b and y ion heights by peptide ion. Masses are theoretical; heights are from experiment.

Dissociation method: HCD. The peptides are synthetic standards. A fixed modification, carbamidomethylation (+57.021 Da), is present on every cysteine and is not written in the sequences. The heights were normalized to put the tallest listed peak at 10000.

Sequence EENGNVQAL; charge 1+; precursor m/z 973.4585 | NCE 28
643.2682;10000 (b6)
544.1998;4827 (b5)
842.3639;2808 (b8)
771.3268;2422 (b7)
331.1976;2355 (y3)
132.1019;1039 (y1)
430.1569;847 (b4)
715.3734;809 (y7)
259.0925;728 (b2)
430.2660;663 (y4)
373.1354;617 (b3)

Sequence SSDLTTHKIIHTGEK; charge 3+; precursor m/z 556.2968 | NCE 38
147.1128;10000 (y1)
434.2245;7295 (y4)
571.2834;5854 (y5)
797.4516;5190 (y7)
175.0713;4346 (b2)
684.3675;4231 (y6)
925.5466;4033 (y8)
333.1768;3044 (y3)
531.8063;2947 (y9++)
689.3961;2401 (y12++)
746.9095;2101 (y13++)
286.1454;1951 (y5++)
632.8541;1909 (y11++)
290.0983;1901 (b3)
582.3302;1667 (y10++)
1062.6055;1541 (y9)
790.4255;1516 (y14++)
1163.6531;1096 (y10)
548.8035;1008 (b10++)
870.4316;922 (b8)
605.2777;912 (b6)
167.0921;514 (y3++)

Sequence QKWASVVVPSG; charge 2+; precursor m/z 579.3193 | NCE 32
260.1241;10000 (y3)
799.4461;967 (b7)
898.5145;955 (b8)
700.3777;626 (b6)
359.1925;520 (y4)
163.0713;348 (y2)
443.2401;194 (b3)
601.3093;135 (b5)
515.2900;112 (y10++)
257.1608;109 (b2)
514.2772;106 (b4)
350.6925;60 (b6++)
400.2267;51 (b7++)

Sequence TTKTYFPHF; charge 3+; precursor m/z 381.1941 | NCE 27
400.1979;10000 (y3)
303.1452;5718 (y2)
811.3774;3579 (y6)
166.0863;1627 (y1)
547.2664;1534 (y4)
520.7636;1520 (y8++)
470.2398;1213 (y7++)
710.3297;1156 (y5)
595.3086;928 (b5)
331.1976;638 (b3)
432.2453;575 (b4)
203.1026;520 (b2)
200.6026;300 (y3++)
742.3770;247 (b6)
274.1368;232 (y4++)
488.7480;104 (b8++)
298.1579;75 (b5++)

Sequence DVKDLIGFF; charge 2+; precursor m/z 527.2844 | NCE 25
166.0863;10000 (y1)
741.4141;6030 (b7)
888.4825;4656 (b8)
684.3926;2781 (b6)
839.4662;2576 (y7)
313.1547;2369 (y2)
571.3086;1376 (b5)
370.1761;866 (y3)
215.1026;833 (b2)
458.2245;447 (b4)
483.2602;362 (y4)
371.2107;251 (b7++)
343.1976;240 (b3)
444.7449;191 (b8++)

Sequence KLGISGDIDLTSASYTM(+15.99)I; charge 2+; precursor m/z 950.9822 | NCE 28
279.1373;10000 (y2)
380.1850;9019 (y3)
1012.5673;3127 (b10)
1113.6150;2952 (b11)
1271.6842;2681 (b13)
899.4833;2021 (b9)
630.2803;2000 (y5)
671.3723;1904 (b7)
784.4564;1710 (b8)
811.9172;1394 (b16++)
543.2483;1353 (y4)
788.3495;1349 (y7)
1358.7162;1331 (b14)
1200.6471;1322 (b12)
412.2918;1140 (b4)
701.3174;853 (y6)
1521.7795;789 (b15)
499.3239;652 (b5)
636.3457;597 (b13++)

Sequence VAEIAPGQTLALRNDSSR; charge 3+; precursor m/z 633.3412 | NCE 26
707.8735;10000 (y13++)
743.3920;5596 (y14++)
799.9341;2610 (y15++)
864.4554;2496 (y16++)
300.1554;1605 (b3)
171.1128;1193 (b2)
899.9739;967 (y17++)
484.2766;509 (b5)
413.2395;474 (b4)
659.3471;320 (y12++)
349.1830;244 (y3)
566.8071;118 (y10++)
630.8364;81 (y11++)
459.7412;42 (y8++)
516.2833;30 (y9++)
175.1190;28 (y1)
581.3293;20 (b6)
424.2227;12 (y7++)
578.2529;10 (y5)
847.4380;10 (y7)
367.6806;9 (y6++)
638.3508;9 (b7)

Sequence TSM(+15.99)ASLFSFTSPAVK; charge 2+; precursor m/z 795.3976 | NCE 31
983.5197;10000 (y9)
414.2711;8208 (y4)
836.4512;6367 (y8)
1096.6038;3655 (y10)
1183.6357;3171 (y11)
1254.6729;2961 (y12)
602.3508;2520 (y6)
501.3031;2488 (y5)
147.1128;2145 (y1)
749.4192;2004 (y7)
407.1595;1405 (b4)
336.1224;1368 (b3)
246.1812;1208 (y2)
189.0870;1192 (b2)
607.2756;916 (b6)
317.2183;643 (y3)

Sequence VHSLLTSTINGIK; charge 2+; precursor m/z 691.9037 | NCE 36
237.1346;10000 (b2)
324.1666;2627 (b3)
1146.6729;2378 (y11)
431.2613;2114 (y4)
833.4727;1625 (y8)
946.5568;1219 (y9)
147.1128;986 (y1)
732.4250;955 (y7)
317.2183;901 (y3)
1059.6409;831 (y10)
642.3695;735 (y12++)
544.3453;715 (y5)
645.3930;588 (y6)
437.2507;434 (b4)
550.3348;367 (b5)
260.1969;287 (y2)
651.3824;191 (b6)
420.2347;145 (b8++)
839.4622;114 (b8)
1123.6106;110 (b11)
738.4145;76 (b7)
562.3090;60 (b11++)
952.5462;35 (b9)
1066.5891;24 (b10)
326.1949;19 (b6++)

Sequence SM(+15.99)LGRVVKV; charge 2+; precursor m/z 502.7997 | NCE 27
759.4182;10000 (b7)
246.1812;5332 (y2)
770.5247;4189 (y7)
235.0747;2749 (b2)
444.2602;2311 (b8++)
657.4406;1786 (y6)
660.3497;1578 (b6)
118.0863;1445 (y1)
887.5131;1036 (b8)
459.2837;963 (y8++)
348.1588;697 (b3)
380.2127;515 (b7++)
330.6785;453 (b6++)
345.2496;366 (y3)
385.7660;334 (y7++)